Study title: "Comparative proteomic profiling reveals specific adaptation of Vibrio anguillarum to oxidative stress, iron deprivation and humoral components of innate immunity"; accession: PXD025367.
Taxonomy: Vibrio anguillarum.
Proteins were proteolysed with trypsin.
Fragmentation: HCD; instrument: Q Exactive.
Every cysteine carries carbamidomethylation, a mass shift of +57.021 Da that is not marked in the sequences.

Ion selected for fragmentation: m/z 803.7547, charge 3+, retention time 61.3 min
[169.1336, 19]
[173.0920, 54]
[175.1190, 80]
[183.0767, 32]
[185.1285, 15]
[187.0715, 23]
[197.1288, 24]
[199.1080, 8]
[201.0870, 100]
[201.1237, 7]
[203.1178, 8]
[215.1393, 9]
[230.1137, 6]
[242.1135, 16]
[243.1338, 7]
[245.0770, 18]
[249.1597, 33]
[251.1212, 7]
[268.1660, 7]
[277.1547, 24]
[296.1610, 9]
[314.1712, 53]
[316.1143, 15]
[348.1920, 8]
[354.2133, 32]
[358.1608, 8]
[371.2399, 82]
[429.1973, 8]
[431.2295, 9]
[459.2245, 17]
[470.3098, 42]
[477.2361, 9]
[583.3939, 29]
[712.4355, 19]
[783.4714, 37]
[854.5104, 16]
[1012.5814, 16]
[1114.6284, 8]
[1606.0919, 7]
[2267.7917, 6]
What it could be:
1. EALYLADEIFMTGTAAEIVPVR (99%)
Modified residues: none; Chemical formula: C109H173N25O34S; Precursor mass error: +5.2 ppm; Matched intensity: 91%; Bond coverage: 11 of 21; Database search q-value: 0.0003; Taxon: Vibrio anguillarum; Neutral mass: 2408.242 Da
Ion assignments: 169.1336 = int VP-CO, 173.0920 = a2, 175.1190 = y1, 183.0767 = b2-H2O, 185.1285 = int AL, 187.0715 = int AD, 197.1288 = int VP, 201.0870 = b2, 215.1393 = int EI-CO, 230.1137 = int GTA, 243.1338 = int EI, 245.0770 = int DE, 249.1597 = int LY-CO, 277.1547 = int LY, 296.1610 = b3-H2O, 314.1712 = b3, 316.1143 = int ADE, 348.1920 = int ALY, 354.2133 = y3-NH3, 358.1608 = int DEI, 371.2399 = y3, 429.1973 = int LADE, 459.2245 = b4-H2O, 470.3098 = y4, 477.2361 = b4, 583.3939 = y5, 712.4355 = y6, 783.4714 = y7, 854.5104 = y8, 1012.5814 = y10